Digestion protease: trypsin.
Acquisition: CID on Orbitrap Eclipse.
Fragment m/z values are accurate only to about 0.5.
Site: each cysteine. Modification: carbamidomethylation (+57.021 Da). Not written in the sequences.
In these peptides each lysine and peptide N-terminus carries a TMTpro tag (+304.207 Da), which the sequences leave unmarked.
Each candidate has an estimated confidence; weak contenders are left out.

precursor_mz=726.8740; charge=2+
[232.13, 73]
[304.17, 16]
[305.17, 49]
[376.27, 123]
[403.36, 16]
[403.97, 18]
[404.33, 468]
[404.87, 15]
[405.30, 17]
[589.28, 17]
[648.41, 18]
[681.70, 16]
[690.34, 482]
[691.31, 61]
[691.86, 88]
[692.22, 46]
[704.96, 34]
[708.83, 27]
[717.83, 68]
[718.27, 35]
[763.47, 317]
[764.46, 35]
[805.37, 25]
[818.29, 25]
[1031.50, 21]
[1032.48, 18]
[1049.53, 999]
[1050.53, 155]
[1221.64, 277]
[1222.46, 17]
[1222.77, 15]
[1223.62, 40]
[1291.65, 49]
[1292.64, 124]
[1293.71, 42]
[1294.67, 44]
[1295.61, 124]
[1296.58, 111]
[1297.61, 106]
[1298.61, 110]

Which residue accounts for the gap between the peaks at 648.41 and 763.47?
gap=115.06; residue=aspartate (D); residue mass=115.03

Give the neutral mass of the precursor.
Using (m/z − 1.00728) × 2, the mass is 1451.733 Da.

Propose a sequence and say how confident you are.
{"VPFDTGGQDGR": 0.99}

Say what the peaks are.
y2+ = 232.13, y7+ = 690.34, y8+ = 805.37, y10+ = 1049.53, b1+ = 404.33, b3+ = 648.41, b4+ = 763.47, b9+ = 1221.64, y10-H2O+ = 1031.50, a1+ = 376.27, precursor-H2O++ = 717.83, y7+ isotope = 691.31, b4+ isotope = 764.46, y10+ isotope = 1050.53, b9+ isotope = 1222.46

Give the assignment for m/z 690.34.
You are looking at y7+ at m/z 690.34, which corresponds to the last 7 residues (TGGQDGR), charge 1+.

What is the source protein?
Protein YobA (KY5_3983, A0A291QBC0), residues 542 to 552.

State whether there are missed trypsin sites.
Count: 0.

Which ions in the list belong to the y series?
y2, y7, y8 and y10.